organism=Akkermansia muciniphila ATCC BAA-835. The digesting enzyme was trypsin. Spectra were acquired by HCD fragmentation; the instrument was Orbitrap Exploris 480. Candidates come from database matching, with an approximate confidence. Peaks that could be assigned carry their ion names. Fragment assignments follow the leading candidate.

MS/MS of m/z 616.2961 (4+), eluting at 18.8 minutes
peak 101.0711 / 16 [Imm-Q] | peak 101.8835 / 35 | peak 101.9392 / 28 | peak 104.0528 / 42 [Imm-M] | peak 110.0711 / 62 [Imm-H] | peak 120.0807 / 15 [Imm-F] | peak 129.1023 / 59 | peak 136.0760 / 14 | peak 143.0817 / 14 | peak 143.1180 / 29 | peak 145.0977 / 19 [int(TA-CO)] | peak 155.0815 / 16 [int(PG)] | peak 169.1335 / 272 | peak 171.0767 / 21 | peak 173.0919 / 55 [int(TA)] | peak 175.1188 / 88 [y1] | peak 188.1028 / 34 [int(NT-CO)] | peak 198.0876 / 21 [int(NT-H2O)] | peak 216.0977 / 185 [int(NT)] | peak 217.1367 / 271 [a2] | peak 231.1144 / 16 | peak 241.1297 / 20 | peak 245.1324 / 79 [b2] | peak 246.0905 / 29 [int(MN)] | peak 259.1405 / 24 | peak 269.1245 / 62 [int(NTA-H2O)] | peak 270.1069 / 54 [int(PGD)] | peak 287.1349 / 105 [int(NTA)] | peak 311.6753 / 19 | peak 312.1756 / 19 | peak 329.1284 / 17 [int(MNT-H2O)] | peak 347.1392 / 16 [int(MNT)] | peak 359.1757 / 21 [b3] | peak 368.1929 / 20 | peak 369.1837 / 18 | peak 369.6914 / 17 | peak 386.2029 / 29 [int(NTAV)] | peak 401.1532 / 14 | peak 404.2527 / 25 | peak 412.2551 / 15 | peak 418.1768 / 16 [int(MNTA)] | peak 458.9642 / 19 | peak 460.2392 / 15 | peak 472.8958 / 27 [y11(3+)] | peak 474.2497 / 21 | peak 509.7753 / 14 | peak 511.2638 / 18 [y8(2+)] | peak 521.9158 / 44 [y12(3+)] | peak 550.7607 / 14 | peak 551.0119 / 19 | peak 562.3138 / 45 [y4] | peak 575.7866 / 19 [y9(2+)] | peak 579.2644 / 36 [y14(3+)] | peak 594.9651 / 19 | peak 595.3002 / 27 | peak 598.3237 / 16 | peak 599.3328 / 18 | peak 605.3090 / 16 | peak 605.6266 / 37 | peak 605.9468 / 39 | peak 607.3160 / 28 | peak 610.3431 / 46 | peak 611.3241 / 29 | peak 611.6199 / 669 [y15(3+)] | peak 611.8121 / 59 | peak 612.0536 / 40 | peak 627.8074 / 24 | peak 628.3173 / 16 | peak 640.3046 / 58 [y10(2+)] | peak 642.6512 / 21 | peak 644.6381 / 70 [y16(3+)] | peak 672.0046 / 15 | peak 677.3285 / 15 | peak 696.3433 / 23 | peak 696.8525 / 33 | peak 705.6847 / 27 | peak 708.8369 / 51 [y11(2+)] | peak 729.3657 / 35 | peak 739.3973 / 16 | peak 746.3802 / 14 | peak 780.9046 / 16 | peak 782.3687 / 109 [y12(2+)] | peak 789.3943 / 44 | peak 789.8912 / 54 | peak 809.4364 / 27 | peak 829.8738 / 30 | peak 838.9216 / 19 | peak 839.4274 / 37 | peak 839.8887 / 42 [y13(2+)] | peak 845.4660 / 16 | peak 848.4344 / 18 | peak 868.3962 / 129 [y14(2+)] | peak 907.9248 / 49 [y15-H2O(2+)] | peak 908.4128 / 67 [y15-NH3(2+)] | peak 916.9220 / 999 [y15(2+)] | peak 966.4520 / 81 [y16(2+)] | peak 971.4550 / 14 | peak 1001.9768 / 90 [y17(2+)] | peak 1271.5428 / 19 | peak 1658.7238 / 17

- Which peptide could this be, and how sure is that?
  * LMNTAVPGDFHEETSRDQMKR 0.99

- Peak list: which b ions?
  b2 and b3.